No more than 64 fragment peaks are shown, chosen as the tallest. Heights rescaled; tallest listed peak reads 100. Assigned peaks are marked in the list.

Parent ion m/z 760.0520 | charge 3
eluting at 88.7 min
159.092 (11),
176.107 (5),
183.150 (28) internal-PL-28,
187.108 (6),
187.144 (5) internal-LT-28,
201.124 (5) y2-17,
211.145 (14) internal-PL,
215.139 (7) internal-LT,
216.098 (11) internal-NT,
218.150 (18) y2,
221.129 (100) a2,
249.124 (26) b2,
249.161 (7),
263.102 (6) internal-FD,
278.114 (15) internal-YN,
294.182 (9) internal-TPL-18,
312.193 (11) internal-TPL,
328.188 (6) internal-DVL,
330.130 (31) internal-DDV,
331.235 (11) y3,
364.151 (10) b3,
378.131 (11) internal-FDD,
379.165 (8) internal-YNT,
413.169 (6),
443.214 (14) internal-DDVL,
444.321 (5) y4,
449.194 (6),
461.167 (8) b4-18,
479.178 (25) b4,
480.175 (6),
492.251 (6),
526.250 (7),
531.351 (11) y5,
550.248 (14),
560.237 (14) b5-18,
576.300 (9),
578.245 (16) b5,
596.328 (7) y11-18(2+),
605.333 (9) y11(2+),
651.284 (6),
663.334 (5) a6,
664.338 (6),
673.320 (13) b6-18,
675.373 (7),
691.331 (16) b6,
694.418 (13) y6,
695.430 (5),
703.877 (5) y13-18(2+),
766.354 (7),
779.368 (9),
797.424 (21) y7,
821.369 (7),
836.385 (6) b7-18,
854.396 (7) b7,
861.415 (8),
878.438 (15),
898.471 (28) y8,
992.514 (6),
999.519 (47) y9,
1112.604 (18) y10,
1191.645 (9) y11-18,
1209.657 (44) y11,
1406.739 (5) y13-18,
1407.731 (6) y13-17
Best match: TFDDVLYNTPLTTCYSLIAK - near certain, 99%
Modifications: none; Formula: C104H160N22O33S; Calculated monoisotopic mass: 2277.1239 Da; Error: +4.5 ppm; Explained intensity: 81%; Bonds covered: 16 of 19; Measured neutral mass: 2277.134 Da; Order not shown by the fragments: T1-F2, N8-T9, A19-K20

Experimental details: Proteins were proteolysed with trypsin. Spectra were acquired by HCD fragmentation.